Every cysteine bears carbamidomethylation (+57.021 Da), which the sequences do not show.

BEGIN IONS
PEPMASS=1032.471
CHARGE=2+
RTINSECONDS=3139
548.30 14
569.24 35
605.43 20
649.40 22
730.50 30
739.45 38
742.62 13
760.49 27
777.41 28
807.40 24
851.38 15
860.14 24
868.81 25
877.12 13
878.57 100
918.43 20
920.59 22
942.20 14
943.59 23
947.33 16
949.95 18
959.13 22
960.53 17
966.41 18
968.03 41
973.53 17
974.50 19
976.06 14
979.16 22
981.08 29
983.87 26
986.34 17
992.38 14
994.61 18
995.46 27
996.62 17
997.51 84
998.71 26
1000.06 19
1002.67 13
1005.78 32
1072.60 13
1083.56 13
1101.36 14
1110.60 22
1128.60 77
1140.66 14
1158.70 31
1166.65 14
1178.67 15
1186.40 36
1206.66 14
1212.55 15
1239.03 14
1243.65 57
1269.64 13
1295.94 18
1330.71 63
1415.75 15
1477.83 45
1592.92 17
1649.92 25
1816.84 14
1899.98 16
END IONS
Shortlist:
- (+27.99)-TPTSGDFSDLHTQTNWTK | moderate
- T(+27.99)PTSGDFSDLHTQTNWTK | very low
Fragment matches under the best match:
m/z 548.30: y4
m/z 569.24: b6-H2O
m/z 649.40: y5
m/z 739.45: y12^2
m/z 760.49: y6-NH3
m/z 777.41: y6
m/z 860.14: y15-H2O^2
m/z 878.57: y7
m/z 918.43: b9-H2O
m/z 968.03: y17^2
m/z 997.51: y8-H2O
m/z 998.71: y8-H2O isotope
m/z 1110.60: y9-H2O
m/z 1128.60: y9
m/z 1243.65: y10
m/z 1269.64: b12-H2O
m/z 1330.71: y11
m/z 1415.75: b13
m/z 1477.83: y12
m/z 1592.92: y13
m/z 1649.92: y14
m/z 1816.84: b16

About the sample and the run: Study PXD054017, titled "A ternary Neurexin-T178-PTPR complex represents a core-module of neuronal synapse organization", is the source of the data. Species in the dataset: Mus musculus and Rattus norvegicus. Proteolytic enzyme: trypsin. Fragment tolerance: 0.5 m/z.